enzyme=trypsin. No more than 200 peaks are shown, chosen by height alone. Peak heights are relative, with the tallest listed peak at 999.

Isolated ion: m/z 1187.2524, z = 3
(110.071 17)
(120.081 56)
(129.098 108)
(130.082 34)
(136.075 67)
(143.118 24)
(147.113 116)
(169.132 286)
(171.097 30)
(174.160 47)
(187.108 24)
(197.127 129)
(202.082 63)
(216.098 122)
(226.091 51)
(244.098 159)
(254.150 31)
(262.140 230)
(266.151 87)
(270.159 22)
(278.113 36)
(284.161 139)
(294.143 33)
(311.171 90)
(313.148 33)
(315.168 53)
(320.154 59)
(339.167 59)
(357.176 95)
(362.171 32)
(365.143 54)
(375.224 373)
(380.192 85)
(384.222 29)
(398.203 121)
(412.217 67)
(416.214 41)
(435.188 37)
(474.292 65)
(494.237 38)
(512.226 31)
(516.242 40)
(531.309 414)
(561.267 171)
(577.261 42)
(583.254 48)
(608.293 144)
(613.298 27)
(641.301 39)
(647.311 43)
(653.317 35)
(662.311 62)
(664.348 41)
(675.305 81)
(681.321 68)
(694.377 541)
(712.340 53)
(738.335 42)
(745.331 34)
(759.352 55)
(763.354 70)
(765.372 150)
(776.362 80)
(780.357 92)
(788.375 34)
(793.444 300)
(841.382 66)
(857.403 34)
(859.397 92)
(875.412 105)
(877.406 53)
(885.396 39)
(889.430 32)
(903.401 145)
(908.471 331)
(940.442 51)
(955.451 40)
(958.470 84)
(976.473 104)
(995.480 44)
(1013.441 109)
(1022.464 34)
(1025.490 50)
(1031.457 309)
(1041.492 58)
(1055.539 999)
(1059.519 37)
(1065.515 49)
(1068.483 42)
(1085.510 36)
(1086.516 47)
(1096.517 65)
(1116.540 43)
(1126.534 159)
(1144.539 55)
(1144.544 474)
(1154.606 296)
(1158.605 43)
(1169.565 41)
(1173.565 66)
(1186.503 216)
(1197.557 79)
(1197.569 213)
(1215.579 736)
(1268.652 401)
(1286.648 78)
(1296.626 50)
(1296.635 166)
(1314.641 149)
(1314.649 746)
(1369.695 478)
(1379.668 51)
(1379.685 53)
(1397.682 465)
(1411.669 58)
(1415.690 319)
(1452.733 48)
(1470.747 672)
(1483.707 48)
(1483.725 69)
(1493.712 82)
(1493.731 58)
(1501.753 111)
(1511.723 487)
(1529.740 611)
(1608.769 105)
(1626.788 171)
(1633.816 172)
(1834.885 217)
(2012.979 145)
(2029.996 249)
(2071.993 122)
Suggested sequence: ENLFFN(deam)HQLAVTNPVSNYTTNVFDVYGVIDK
Confidence: 0.85
Modified residues: deamidation on N6
Error: +1.3 ppm
Matched intensity: 74%
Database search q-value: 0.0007
Residues whose order the peaks leave open: E1-L3, F4-H7, S16-N17
Labelled peaks: 110.07: imm. H | 120.08: imm. F | 136.08: imm. Y | 147.11: y1 | 169.13: int. PV-CO | 187.11: int. VS | 197.13: int. PV | 202.08: int. SN | 216.10: a2 | 262.14: y2 | 266.15: int. PVS-H2O | 278.11: int. NY | 284.16: int. PVS | 311.17: int. NPV | 313.15: int. TNP | 315.17: int. VTN | 339.17: b3-H2O | 357.18: b3 | 362.17: int. VFD | 365.14: int. SNY | 375.22: y3 | 398.20: int. NPVS | 412.22: int. VTNP | 416.21: int. TTNV | 435.19: int. DVYG | 474.29: y4 | 494.24: int. N(deam)HQL | 531.31: y5 | 561.27: int. PVSNY | 608.29: b10^2+ | 662.31: int. PVSNYT | 694.38: y6 | 765.37: b13^2+ | 793.44: y7 | 885.40: b7-H2O | 903.40: b7 | 908.47: y8 | 955.45: b17-NH3^2+ | 958.47: y17-H2O^2+ | 1013.44: b8-H2O | 1031.46: b8 | 1055.54: y9 | 1116.54: a9 | 1126.53: b9-H2O | 1144.54: b9 | 1154.61: y10 | 1197.57: b10-H2O | 1215.58: b10 | 1268.65: y11 | 1286.65: a11 | 1296.64: b11-H2O | 1314.65: b11 | 1369.70: y12 | 1415.69: b12 | 1452.73: y13-H2O | 1470.75: y13 | 1511.72: b13-H2O | 1529.74: b13 | 1608.77: b14-H2O | 1626.79: b14 | 1633.82: y14 | 1834.89: y16 | 2012.98: y18-H2O | 2071.99: b18-H2O